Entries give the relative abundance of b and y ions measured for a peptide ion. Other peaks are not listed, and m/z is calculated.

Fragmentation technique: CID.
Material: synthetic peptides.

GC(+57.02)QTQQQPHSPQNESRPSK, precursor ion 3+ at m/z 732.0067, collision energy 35
218.059	3	b2
331.198	3	y3
346.118	3	b3
447.166	5	b4
521.767	11	y9++
565.283	17	y10++
574.331	7	y5
575.224	7	b5
576.746	1	b10++
633.813	5	y11++
682.339	100	y12++
689.302	6	b12++
703.283	16	b6
746.369	6	y13++
810.845	32	b14++
817.416	5	y7
831.341	11	b7
854.361	1	b15++
874.427	23	y15++
924.951	78	y16++
932.411	5	b16++
980.938	2	b17++
988.980	42	y17++
1042.528	3	y9
1065.453	6	b9
1129.560	1	y10
1363.671	1	y12

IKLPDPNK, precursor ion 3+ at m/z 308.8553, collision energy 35
147.113	2	y1
179.608	12	y3++
242.186	10	b2
261.156	3	y2
284.179	100	b5++
285.648	3	y5++
342.190	6	y6++
355.270	51	b3
358.208	59	y3
389.727	2	b7++
406.237	49	y7++
452.323	8	b4
473.235	2	y4
567.350	3	b5
570.288	2	y5

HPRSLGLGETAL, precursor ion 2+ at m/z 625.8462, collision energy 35
235.119	10	b2
381.224	4	b7++
409.735	4	b8++
474.257	17	b9++
478.252	2	b4
490.251	2	y5
524.780	40	b10++
557.317	42	y11++
560.299	100	b11++
591.336	6	b5
603.335	10	y6
648.358	4	b6
660.356	4	y7
761.442	12	b7
818.463	2	b8
860.472	4	y9
947.506	10	b9
1016.573	17	y10
1113.626	19	y11
1119.591	4	b11

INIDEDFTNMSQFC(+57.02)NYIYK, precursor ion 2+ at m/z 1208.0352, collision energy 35
423.260	9	y3
456.245	4	b4
585.288	5	b5
586.324	12	y4
700.366	25	y5
734.323	4	y11++
784.847	2	y12++
847.383	12	b7
860.397	46	y6
915.895	1	y14++
948.431	11	b8
980.416	2	y15++
1007.466	80	y7
1037.930	2	y16++
1062.474	14	b9
1094.472	15	y17++
1135.524	43	y8
1151.493	3	y18++
1193.514	33	b10
1222.556	100	y9
1280.546	9	b11
1353.597	41	y10
1408.605	17	b12
1467.640	66	y11
1555.673	15	b13
1568.687	52	y12
1715.756	26	y13
1829.747	5	b15
1830.783	21	y14
1959.825	8	y15
1992.810	8	b16

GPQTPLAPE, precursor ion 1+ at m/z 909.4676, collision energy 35
316.150	1	y3
384.188	1	b4
526.287	19	y5
594.325	5	b6
627.335	3	y6
665.362	100	b7
755.393	1	y7
762.414	3	b8
852.446	2	y8